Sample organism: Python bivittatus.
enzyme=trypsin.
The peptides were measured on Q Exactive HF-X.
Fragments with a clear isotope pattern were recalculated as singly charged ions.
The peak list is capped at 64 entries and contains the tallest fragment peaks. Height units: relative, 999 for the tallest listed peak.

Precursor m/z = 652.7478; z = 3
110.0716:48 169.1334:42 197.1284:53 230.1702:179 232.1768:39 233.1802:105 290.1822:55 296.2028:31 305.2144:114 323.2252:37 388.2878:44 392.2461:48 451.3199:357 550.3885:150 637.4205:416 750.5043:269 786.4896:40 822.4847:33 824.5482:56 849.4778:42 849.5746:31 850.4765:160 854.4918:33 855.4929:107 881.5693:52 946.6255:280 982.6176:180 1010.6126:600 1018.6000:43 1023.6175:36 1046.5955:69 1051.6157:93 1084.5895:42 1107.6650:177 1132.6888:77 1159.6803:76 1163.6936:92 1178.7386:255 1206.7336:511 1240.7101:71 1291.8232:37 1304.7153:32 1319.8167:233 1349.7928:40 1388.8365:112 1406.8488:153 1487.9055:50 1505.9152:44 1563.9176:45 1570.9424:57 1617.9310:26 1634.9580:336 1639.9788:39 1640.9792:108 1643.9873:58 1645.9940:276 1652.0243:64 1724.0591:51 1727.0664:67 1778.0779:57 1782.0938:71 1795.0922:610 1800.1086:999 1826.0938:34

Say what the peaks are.
451.3199,y1 +K(tmtpro)
550.3885,y2 +V
637.4205,y3 +S
750.5043,y4 +I
849.5746,y5 +V
946.6255,y6 +P
1132.6888,y8 +GE
392.2461,b1 +(tmtpro)-S
824.5482,b2 +K(tmtpro)
881.5693,b3 +G
1010.6126,b4 +E
1107.6650,b5 +P
1206.7336,b6 +V
1319.8167,b7 +I
1406.8488,b8 +S
1505.9152,b9 +V
1388.8365,b8-18
1487.9055,b9-18
982.6176,a4
1178.7386,a6
1291.8232,a7
169.1334,PV-28 internal
197.1284,PV internal
305.2144,cleaved tag

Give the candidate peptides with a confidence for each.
{"(tmtpro)-SK(tmtpro)GEPVISVK(tmtpro)": "very high"}

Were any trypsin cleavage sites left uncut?
It contains 1, located after K2.

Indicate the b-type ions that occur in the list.
b1, b2, b3, b4, b5, b6, b7, b8 and b9.